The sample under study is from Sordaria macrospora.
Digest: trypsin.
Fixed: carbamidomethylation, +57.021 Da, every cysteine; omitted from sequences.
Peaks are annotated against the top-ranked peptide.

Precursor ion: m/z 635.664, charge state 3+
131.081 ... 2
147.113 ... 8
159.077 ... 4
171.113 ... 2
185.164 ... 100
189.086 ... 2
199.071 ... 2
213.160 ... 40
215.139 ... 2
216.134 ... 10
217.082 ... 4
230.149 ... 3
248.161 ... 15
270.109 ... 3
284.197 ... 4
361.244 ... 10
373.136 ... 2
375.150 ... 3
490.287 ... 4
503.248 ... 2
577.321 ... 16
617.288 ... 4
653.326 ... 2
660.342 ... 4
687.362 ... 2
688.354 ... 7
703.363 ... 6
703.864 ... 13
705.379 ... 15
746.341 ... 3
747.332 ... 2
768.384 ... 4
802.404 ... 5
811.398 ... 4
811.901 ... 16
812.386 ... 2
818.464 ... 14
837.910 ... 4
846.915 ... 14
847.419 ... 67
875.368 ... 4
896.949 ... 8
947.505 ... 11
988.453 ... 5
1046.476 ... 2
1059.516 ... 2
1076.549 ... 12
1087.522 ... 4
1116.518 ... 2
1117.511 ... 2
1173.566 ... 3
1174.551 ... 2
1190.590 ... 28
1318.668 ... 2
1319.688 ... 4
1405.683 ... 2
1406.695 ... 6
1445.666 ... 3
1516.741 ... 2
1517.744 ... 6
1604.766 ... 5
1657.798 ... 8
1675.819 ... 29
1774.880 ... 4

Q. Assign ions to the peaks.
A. y1 +K (147.113), y2 +T (248.161), y3 +L (361.244), y4 +E (490.287), y5 +S (577.321), y6 +Q (705.379), y7 +L (818.464), y8 +E (947.505), y9 +E (1076.549), y10 +N (1190.590), y12++ +SK (703.363), y14++ +SE (811.398), y15++ +A (846.915), b2 +LV (213.160), b3 +A (284.197), b10 (1087.522), y2-H2O (230.149), y6-H2O (687.362), y6-NH3 (688.354), y9-NH3 (1059.516), y10-NH3 (1173.566), y13-H2O (1516.741), y13-NH3 (1517.744), y14-NH3 (1604.766), y15-H2O++ (837.910), y16-NH3 (1774.880), a2 (185.164), int AS-CO (131.081), int AS (159.077), int VA (171.113), int SE-CO (189.086), int SE-H2O (199.071), int LT (215.139), int SK (216.134), int SE (217.082), int NEE (373.136), int ASES (375.150)

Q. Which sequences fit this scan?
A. LVASESKNEELQSELTK
Assignment confidence: 99%

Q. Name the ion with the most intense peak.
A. The m/z 185.164 peak is a2, meaning the first 2 residues (LV), charge 1+, minus CO.

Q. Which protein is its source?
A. GRIP domain-containing protein (SMACR_06837, A0A8S8ZL06), residues 418 to 434.